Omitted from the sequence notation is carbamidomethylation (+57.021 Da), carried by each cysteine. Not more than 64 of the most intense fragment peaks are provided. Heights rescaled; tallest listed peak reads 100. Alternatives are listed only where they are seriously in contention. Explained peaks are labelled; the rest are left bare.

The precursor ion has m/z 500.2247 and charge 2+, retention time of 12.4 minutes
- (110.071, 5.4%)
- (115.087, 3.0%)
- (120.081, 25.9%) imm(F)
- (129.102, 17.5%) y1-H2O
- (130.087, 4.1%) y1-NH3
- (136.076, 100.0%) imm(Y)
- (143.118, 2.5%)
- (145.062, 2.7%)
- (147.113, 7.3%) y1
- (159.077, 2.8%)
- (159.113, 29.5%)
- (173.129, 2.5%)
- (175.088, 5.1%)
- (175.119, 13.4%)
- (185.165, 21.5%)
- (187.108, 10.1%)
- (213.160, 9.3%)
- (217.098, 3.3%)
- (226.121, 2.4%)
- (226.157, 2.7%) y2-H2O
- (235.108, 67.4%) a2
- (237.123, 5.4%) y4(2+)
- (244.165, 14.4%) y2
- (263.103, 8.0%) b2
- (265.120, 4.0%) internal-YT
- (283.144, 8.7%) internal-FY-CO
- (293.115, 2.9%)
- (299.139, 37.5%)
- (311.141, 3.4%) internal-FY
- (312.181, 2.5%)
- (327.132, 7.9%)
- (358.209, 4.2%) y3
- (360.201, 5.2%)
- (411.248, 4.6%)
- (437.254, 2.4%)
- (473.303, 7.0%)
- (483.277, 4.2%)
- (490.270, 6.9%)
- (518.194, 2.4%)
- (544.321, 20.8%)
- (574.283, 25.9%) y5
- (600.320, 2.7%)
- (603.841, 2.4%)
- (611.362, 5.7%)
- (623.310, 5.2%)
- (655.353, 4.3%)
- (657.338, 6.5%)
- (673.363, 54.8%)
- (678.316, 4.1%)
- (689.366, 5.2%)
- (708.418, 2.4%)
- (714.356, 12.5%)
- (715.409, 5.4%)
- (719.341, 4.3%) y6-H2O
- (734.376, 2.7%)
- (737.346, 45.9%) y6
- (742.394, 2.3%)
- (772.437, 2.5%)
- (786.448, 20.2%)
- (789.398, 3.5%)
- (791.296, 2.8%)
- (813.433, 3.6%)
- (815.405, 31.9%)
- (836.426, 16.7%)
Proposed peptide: DFYTDNPK
Match probability: 0.99
Also possible: none
Mods: none | Chemical formula: C45H62N10O16 | Monoisotopic mass: 998.4345 Da | Precursor error: +0.3 ppm | Backbone bonds with an ion: 6 of 7 | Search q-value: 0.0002 | Precursor neutral mass: 998.435 Da
Another precursor seems to contribute: YYEALANR/2 at m/z 500.25, with y1 = 175.119 | b2 = 327.132 | y3 = 360.201 | y5 = 544.321 | y6 = 673.363 | y7 = 836.426

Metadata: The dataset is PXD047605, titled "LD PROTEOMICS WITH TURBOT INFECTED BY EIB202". The sample is from Scophthalmus maximus. Conditions of this sample: material: liver lipid droplets; time: 48 hours post-injection; treatment: PBS injection (control). Protease: trypsin. Recorded with HCD fragmentation (instrument: Q Exactive HF).